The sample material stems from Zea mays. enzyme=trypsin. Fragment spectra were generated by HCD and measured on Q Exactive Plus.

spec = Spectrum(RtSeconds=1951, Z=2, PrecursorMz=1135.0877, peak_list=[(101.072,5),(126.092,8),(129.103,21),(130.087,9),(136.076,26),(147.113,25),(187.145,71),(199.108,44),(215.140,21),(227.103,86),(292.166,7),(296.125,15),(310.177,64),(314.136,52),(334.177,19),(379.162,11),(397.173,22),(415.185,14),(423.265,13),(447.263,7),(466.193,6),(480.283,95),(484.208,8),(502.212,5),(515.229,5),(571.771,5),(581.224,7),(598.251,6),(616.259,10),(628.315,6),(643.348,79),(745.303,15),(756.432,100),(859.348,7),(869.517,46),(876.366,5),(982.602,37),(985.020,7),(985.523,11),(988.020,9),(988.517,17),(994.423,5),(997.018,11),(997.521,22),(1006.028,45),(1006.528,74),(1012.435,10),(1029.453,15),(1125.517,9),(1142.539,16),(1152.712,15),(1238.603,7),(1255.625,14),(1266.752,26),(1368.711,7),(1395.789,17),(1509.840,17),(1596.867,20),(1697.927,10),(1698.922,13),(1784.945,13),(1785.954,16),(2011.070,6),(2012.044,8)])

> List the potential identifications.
{"TLPESTSNENK(+86.00)LILYGLYK": "near certain"}

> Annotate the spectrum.
129.10 -> y1-H2O; 130.09 -> y1-NH3; 136.08 -> imm. Y; 147.11 -> y1; 187.15 -> a2; 199.11 -> int PE-CO; 215.14 -> b2; 227.10 -> int PE; 292.17 -> y2-H2O; 296.13 -> int PES-H2O; 310.18 -> y2; 314.14 -> int PES; 334.18 -> int LYG; 415.19 -> int PEST; 423.27 -> y3; 447.26 -> int ILYG; 480.28 -> y4; 502.21 -> int PESTS; 616.26 -> int PESTSN; 643.35 -> y5; 756.43 -> y6; 869.52 -> y7; 982.60 -> y8

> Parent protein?
Acyl-CoA-binding protein1 (ZEAMMB73_Zm00001d024518, A0A1D6IZQ8), residues 16 to 34; the same sequence is also encoded elsewhere (other genes: 1).